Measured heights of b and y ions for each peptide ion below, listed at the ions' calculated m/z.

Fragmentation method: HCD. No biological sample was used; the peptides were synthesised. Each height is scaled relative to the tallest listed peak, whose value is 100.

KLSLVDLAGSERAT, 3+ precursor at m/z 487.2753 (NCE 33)
120.066	3	y1
242.186	2	b2
282.143	5	y5++
310.654	2	y6++
328.703	2	b6++
329.218	2	b3
346.172	2	y7++
347.204	6	y3
385.245	1	b7++
442.302	11	b4
476.246	13	y4
541.371	8	b5
563.278	18	y5
620.300	100	y6
656.398	67	b6
691.337	34	y7
769.482	23	b7
804.421	2	y8
840.519	1	b8
919.448	1	y9

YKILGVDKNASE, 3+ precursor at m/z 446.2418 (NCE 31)
148.060	100	y1
235.092	23	y2
292.166	30	b2
395.229	2	b7++
405.250	26	b3
420.173	3	y4
516.298	6	b9++
518.334	9	b4
548.267	14	y5
551.816	9	b10++
575.355	31	b5
587.327	7	y11++
595.332	4	b11++
663.294	49	y6
674.424	10	b6
789.451	5	b7
819.384	5	y8
917.545	2	b8
932.468	2	y9

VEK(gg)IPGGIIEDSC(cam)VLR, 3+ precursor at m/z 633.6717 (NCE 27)
175.119	9	y1
229.118	10	b2
274.155	2	y4++
288.203	8	y2
317.671	2	y5++
387.271	4	y3
398.222	6	b7++
454.764	10	b8++
471.256	8	b3
496.247	13	y8++
511.306	2	b9++
547.302	10	y4
584.340	23	b4
633.340	91	b11++
634.334	47	y5
658.337	28	y12++
681.393	2	b5
714.879	5	y13++
749.361	66	y6
795.436	33	b7
835.948	5	y14++
878.404	100	y7
900.470	3	y15++
908.520	72	b8
991.488	42	y8
1021.604	6	b9
1161.593	2	y10
1315.667	11	y12

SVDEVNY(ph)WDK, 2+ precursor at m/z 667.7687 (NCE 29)
147.113	7	y1
187.108	33	b2
262.140	5	y2
302.135	15	b3
431.177	11	b4
448.219	13	y3
452.684	1	y6++
530.246	2	b5
691.249	10	y4
805.292	46	y5
887.318	2	b7
904.360	39	y6
1033.403	18	y7
1148.430	100	y8

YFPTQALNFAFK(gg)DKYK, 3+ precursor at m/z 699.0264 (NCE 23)
311.139	17	b2
694.372	1	y10++
729.891	2	y11++
793.920	5	y12++
844.444	6	y13++
892.970	100	y14++
942.504	1	y6
966.504	2	y15++

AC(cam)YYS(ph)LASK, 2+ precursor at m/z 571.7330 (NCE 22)
147.113	10	y1
232.075	83	b2
234.145	18	y2
305.182	5	y3
395.138	14	b3
418.266	3	y4
456.199	4	y7++
536.214	30	y8++
585.264	14	y5
748.328	22	y6
911.391	100	y7

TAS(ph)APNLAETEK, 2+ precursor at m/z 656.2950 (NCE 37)
147.113	21	y1
173.092	37	b2
276.155	6	y2
340.090	6	b3
377.203	27	y3
451.235	44	y8++
506.246	22	y4
577.283	35	y5
690.367	24	y6
804.410	32	y7
901.463	100	y8
972.500	9	y9

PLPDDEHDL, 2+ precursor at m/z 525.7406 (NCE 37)
132.102	15	y1
211.144	75	b2
247.129	12	y2
384.188	83	y3
420.672	27	y7++
513.230	25	y4
628.257	23	y5
743.284	47	y6
840.337	100	y7
953.421	8	y8

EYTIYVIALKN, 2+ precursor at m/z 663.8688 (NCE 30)
133.061	15	y1
261.156	55	y2
293.113	35	b2
374.240	20	y3
394.161	24	b3
445.277	39	y4
507.245	5	b4
558.361	45	y5
657.429	40	y6
670.308	3	b5
769.377	5	b6
820.493	100	y7
933.577	28	y8
953.498	4	b8
1034.625	34	y9

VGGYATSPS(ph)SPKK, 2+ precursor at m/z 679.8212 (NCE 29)
147.113	13	y1
157.097	8	b2
214.119	24	b3
372.261	15	y3
377.182	17	b4
448.219	15	b5
573.266	12	y10++
601.776	10	y11++
723.344	54	y6
810.376	62	y7
911.423	100	y8
982.461	76	y9
1202.545	8	y11
1259.567	11	y12

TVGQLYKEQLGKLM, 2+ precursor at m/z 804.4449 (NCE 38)
150.058	15	y1
201.123	100	b2
258.145	20	b3
263.142	23	y2
386.203	36	b4
391.237	17	y3
448.259	14	y4
499.287	35	b5
561.343	8	y5
662.351	29	b6
689.401	5	y6
729.919	4	b13++
790.446	5	b7
818.444	10	y7
919.488	11	b8
946.539	18	y8
1047.547	9	b9
1109.602	13	y9
1160.631	3	b10
1222.686	5	y10
1407.766	7	y12

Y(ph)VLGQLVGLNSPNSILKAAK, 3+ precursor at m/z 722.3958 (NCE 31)
147.113	18	y1
218.150	13	y2
289.187	14	y3
343.105	100	b2
417.282	13	y4
456.189	22	b3
471.293	33	y9++
513.211	7	b4
514.809	13	y10++
530.366	16	y5
571.830	17	y11++
628.372	9	y12++
641.269	13	b5
643.450	7	y6
656.883	50	y13++
706.417	42	y14++
754.354	9	b6
762.959	34	y15++
826.988	11	y16++
853.422	11	b7
855.499	87	y17++
912.041	68	y18++
941.578	57	y9
1023.527	7	b9
1028.610	38	y10
1142.653	41	y11
1255.737	8	y12
1312.758	49	y13
1411.827	8	y14

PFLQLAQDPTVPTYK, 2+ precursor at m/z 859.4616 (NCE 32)
147.113	5	y1
245.128	50	b2
310.176	16	y2
358.213	23	b3
411.224	5	y3
486.271	29	b4
508.277	100	y4
599.355	14	b5
607.345	5	y5
670.392	8	b6
708.393	1	y6
798.451	4	b7
805.445	37	y7
913.478	10	b8
920.472	7	y8
1048.531	5	y9
1111.578	2	b10
1119.568	15	y10
1210.647	2	b11
1232.652	9	y11
1360.711	4	y12
1473.795	3	y13